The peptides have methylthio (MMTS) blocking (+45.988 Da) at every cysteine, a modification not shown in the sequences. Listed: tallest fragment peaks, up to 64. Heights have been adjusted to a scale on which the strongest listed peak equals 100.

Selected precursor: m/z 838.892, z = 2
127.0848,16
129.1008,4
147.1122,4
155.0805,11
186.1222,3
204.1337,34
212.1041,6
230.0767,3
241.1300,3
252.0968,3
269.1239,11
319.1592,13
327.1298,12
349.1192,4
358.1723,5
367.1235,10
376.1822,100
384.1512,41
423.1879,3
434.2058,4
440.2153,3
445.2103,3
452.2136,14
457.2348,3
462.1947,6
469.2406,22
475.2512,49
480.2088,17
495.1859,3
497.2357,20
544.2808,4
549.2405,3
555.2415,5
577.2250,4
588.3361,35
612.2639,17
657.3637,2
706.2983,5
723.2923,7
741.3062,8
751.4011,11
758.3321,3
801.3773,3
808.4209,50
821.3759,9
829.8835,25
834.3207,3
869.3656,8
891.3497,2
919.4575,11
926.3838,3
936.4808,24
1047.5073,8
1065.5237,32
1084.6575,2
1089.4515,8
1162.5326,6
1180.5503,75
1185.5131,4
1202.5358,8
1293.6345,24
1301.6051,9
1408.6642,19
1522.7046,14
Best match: GPNDLDEQGYLVGDGK, probability 99%
Mods: none | Molecular formula: C71H109N19O28 | Monoisotopic mass: 1675.7689 Da | Matched intensity: 91% | Bonds covered: 14 of 15 | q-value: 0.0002
Fragment annotation: 147.1122 (y1 +K); 204.1337 (y2 +G); 319.1592 (y3 +D); 376.1822 (y4 +G); 475.2512 (y5 +V); 588.3361 (y6 +L); 751.4011 (y7 +Y); 808.4209 (y8 +G); 936.4808 (y9 +Q); 1065.5237 (y10 +E); 1180.5503 (y11 +D); 1293.6345 (y12 +L); 1408.6642 (y13 +D); 1522.7046 (y14 +N); 155.0805 (b2 +GP); 269.1239 (b3 +N); 384.1512 (b4 +D); 497.2357 (b5 +L); 612.2639 (b6 +D); 741.3062 (b7 +E); 869.3656 (b8 +Q); 926.3838 (b9 +G); 1089.4515 (b10 +Y); 1202.5358 (b11 +L); 1301.6051 (b12 +V); 129.1008 (y1-H2O); 186.1222 (y2-H2O); 358.1723 (y4-H2O); 919.4575 (y9-NH3); 1047.5073 (y10-H2O); 1162.5326 (y11-H2O); 801.3773 (y15-H2O(2+)); 252.0968 (b3-NH3); 367.1235 (b4-NH3); 480.2088 (b5-NH3); 723.2923 (b7-H2O); 1185.5131 (b11-NH3); 127.0848 (a2); 241.1300 (a3); 469.2406 (a5); 829.8835 (p-H2O(2+)); 212.1041 (int(PN)); 230.0767 (int(ND)); 327.1298 (int(PND)); 440.2153 (int(PNDL)); 555.2415 (int(PNDLD))

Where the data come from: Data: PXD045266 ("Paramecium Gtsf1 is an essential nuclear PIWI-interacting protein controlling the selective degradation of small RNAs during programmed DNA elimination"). Organism(s): Paramecium triaurelia. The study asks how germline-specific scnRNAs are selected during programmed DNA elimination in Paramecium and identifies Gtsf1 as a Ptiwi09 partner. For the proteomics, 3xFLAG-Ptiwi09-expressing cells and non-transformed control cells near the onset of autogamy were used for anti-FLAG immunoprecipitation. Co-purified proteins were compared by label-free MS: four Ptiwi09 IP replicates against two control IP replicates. Sample details: strain: 51; material: whole cells; time: about 1.5 h before onset of autogamy; extract: anti-FLAG immunoprecipitation. The proteins underwent trypsin digestion. Instrument | LTQ Orbitrap Elite.